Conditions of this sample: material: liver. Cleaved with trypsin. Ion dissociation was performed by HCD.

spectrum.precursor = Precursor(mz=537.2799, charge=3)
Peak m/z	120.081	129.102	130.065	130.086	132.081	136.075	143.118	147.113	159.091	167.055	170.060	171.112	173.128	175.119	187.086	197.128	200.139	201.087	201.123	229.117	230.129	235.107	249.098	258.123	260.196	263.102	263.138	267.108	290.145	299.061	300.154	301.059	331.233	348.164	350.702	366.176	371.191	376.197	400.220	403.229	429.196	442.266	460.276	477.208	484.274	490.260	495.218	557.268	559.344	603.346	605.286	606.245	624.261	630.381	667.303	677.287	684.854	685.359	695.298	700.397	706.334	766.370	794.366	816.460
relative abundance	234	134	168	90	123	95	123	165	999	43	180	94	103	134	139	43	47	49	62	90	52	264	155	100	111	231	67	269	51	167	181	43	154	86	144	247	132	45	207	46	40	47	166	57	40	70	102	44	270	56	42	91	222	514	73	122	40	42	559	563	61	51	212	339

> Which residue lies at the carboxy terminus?
K, that is, lysine.

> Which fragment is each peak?
y1 147.113, y2 260.196, y3 331.233, y4 460.276, y5 559.344, y6 630.381, y7 816.460, b2 267.108, b3 366.176, b4 495.218, b5 624.261, b6 695.298, b7 794.366, y1-H2O 129.102, y1-NH3 130.086, y4-H2O 442.266, y7-NH3^2 400.220, b2-H2O 249.098, b3-H2O 348.164, b4-H2O 477.208, b5-H2O 606.245, b6-H2O 677.287, a6 667.303, a7 766.370, internal AV-CO 143.118, internal AV 171.112, internal EA 201.087, internal VE-CO 201.123, internal VE 229.117, internal WA-CO 230.129, internal WA 258.123, internal EAV 300.154, internal AVEA 371.191, internal VEEA 429.196, imm. W 159.091

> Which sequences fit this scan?
EHVEEAVWAVEALK (99%)

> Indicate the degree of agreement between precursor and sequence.
The deviation from the calculated m/z of 537.2789 is +1.9 ppm.